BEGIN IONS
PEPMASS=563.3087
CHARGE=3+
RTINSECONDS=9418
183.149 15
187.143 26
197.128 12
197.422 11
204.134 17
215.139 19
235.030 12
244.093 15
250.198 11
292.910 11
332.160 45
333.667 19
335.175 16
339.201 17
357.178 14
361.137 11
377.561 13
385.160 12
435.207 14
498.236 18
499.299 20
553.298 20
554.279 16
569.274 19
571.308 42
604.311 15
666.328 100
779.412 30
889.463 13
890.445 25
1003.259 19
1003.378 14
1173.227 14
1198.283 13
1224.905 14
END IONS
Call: LTLENPLQLPAYMGK
Confidence in the match: almost certain, 99%
PTMs: none; Chemical formula: C77H126N18O22S; Intensity explained: 67%; Bonds covered: 8 of 14; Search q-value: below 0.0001; Protein match: Chlorosome envelope protein X (csmX, Q8KEN5); Location: 99-113; Protein's organism: Chlorobaculum tepidum; Residues the ladder does not order: L1-T2, L3-N5, P6-Q8, G14-K15
Ions assigned: 204.134 y2, 335.175 y3, 498.236 y4, 569.274 y5, 666.328 y6, 333.667 y6^2+, 779.412 y7, 215.139 b2, 571.308 b5, 890.445 y8-NH3, 197.128 b2-H2O, 553.298 b5-H2O, 554.279 b5-NH3, 187.143 a2, 244.093 int(EN), 332.160 int(PAY), 339.201 int(PLQ), 357.178 int(LEN)

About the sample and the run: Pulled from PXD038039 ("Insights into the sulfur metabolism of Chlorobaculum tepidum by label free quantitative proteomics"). Source species: Chlorobaculum tepidum TLS. Conditions of this sample: material: whole cell lysate; time: 40 hours post incubation. Digestion enzyme: trypsin. Precursor fragmentation: HCD.